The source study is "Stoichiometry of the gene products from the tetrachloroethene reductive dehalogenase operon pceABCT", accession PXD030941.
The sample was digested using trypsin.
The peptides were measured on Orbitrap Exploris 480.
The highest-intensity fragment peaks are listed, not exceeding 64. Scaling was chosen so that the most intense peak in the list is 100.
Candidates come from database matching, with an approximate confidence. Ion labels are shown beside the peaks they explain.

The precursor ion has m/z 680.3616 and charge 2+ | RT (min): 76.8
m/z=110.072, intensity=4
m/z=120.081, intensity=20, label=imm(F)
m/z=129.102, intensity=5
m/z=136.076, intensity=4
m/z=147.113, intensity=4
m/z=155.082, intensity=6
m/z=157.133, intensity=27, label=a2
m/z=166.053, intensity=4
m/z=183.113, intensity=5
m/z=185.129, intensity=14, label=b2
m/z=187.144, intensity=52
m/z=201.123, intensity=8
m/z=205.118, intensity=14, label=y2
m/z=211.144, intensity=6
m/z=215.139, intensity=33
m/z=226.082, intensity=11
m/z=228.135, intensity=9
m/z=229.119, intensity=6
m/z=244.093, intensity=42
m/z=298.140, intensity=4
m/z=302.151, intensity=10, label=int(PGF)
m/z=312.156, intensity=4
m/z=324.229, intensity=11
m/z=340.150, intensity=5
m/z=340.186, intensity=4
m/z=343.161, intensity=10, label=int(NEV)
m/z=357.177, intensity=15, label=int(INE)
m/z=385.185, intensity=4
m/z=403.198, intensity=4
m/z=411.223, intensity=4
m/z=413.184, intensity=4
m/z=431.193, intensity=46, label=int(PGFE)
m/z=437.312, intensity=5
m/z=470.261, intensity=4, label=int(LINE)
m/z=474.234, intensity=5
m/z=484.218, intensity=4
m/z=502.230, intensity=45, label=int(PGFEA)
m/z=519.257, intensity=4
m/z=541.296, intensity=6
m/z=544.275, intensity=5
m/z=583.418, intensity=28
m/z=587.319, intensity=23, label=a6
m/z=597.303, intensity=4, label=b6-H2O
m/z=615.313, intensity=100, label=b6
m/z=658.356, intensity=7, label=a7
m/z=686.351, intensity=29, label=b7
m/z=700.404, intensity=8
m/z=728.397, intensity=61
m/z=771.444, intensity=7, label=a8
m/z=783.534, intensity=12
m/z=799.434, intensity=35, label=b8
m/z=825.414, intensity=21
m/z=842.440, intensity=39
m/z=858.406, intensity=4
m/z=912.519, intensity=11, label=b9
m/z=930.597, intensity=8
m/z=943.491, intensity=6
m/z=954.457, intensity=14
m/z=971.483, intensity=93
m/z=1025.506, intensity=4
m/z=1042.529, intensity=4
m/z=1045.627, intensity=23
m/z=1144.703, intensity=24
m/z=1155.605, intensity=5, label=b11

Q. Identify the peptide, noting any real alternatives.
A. ALPGFEALINEVS
Chance of being right: 0.99